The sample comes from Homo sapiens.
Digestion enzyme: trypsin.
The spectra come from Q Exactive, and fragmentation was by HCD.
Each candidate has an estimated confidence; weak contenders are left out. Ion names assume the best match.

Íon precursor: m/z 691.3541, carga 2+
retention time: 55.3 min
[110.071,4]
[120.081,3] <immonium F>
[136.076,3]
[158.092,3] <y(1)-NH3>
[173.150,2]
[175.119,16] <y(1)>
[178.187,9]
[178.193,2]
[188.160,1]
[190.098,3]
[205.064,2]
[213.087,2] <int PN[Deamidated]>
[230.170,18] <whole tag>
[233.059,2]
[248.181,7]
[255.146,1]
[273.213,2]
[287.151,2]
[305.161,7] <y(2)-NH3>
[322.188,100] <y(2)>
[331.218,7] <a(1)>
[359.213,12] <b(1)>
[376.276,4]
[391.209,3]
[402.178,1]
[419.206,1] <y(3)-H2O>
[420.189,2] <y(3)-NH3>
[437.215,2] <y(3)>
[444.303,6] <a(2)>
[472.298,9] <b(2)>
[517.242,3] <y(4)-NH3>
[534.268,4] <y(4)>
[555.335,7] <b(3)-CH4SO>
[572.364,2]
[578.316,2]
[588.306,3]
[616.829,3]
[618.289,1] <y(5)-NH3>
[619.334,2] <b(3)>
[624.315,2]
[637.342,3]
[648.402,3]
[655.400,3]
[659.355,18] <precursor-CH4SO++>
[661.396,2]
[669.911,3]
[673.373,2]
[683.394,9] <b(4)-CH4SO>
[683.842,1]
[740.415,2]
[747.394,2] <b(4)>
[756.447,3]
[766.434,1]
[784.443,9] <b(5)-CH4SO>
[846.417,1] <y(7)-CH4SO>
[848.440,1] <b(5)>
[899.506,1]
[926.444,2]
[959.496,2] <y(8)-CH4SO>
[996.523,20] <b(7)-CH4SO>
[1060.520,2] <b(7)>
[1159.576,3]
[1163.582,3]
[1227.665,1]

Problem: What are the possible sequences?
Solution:
  [TMT6plex]-ELM[Oxidation]QTPN[Deamidated]FR | 0.99

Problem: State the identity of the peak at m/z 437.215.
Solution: m/z 437.215 is labelled y(3), which refers to the last 3 residues (NFR), charge 1+.

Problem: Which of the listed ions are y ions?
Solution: y1, y2, y3 and y4.